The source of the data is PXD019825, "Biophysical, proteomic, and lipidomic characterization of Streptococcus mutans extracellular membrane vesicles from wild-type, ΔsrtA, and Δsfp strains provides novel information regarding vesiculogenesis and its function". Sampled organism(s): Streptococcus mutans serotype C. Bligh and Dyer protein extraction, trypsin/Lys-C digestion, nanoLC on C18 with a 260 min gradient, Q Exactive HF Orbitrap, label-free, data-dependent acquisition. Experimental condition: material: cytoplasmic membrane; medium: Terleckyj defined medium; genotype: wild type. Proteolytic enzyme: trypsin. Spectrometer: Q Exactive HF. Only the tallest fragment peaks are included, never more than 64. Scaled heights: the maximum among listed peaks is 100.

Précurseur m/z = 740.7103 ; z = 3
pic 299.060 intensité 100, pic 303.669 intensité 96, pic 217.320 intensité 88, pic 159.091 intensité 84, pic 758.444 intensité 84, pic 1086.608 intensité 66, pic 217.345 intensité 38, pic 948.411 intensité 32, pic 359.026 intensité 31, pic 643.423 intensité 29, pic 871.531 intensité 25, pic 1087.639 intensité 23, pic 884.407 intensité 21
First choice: SRM(ox)QTQEAWSQIDVQLKR (strong)
Error: -1.2 ppm | Protein match: LemA family protein (lemA, Q93D94) | Protein's organism: Streptococcus mutans | Measured neutral mass: 2219.109 Da | Order taken from the database: S1-A8, S10-Q11, V14-R18
Identified fragments: 643.423: y5; 758.444: y6; 871.531: y7; 1086.608: y9; 948.411: b8; 884.407: b8-CH4SO; 159.091: immonium W